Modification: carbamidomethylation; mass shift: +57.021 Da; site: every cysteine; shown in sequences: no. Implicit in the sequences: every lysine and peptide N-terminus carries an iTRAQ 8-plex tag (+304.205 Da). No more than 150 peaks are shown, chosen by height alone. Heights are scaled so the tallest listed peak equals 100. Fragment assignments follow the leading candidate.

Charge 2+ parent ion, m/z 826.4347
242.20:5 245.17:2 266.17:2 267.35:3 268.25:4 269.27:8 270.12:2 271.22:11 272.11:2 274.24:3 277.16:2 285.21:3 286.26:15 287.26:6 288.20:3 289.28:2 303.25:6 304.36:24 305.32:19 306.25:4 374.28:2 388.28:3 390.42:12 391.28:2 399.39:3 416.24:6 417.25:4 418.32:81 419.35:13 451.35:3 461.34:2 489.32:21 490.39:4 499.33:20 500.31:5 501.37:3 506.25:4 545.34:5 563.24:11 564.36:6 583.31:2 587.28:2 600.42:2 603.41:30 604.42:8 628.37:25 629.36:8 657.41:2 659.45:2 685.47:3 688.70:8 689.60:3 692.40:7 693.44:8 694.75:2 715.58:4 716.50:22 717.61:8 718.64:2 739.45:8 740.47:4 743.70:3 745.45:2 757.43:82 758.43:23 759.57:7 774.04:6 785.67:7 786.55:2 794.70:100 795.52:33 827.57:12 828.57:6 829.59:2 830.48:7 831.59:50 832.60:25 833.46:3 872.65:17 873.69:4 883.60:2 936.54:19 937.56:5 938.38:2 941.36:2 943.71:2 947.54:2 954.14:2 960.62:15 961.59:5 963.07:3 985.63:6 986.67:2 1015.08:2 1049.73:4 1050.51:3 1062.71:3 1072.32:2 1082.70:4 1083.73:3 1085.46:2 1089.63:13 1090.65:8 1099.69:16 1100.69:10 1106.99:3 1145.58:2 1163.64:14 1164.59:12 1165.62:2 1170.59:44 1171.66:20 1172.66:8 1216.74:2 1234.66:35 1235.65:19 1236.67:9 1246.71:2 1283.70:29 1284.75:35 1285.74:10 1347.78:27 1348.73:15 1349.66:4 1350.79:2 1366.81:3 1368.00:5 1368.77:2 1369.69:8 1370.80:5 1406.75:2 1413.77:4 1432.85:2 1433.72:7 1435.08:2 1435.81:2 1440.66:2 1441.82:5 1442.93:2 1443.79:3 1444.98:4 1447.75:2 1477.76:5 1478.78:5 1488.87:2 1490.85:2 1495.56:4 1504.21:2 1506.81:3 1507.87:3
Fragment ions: 303.25 y2, 416.24 y3, 563.24 y4, 692.40 y5, 936.54 y7, 1163.64 y9, 1234.66 y10, 418.32 b1, 489.32 b2, 603.41 b3, 716.50 b4, 831.59 b5, 960.62 b6, 1089.63 b7, 1477.76 b10, 285.21 y2-18, 286.26 y2-17, 545.34 y4-18, 1145.58 y9-18, 390.42 a1, 461.34 a2, 419.35 b1 M+1, 490.39 b2 M+1, 604.42 b3 M+1, 717.61 b4 M+1, 832.60 b5 M+1, 937.56 y7 M+1, 961.59 b6 M+1, 1090.65 b7 M+1, 1164.59 y9 M+1, 1235.65 y10 M+1, 1478.78 b10 M+1
Rank 1: LANIDEEM[Oxidation]LQR
Estimated probability: 99%
Chemical formula: C62[13C]7H118N19[15N]O24S | Calculated mass: 1650.8554 Da | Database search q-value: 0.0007 | Precursor neutral mass: 1650.855 Da | Order not fixed by the main ion series: none

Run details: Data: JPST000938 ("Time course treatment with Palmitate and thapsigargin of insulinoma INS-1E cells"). The sample originates from Rattus rattus. The sample: material: INS-1E insulinoma cells; strain: INS-1E. Cleaved with trypsin. Fragmentation was carried out by CID, with LTQ Orbitrap Velos as the instrument. The fragment scans are low resolution (about ±0.5 m/z).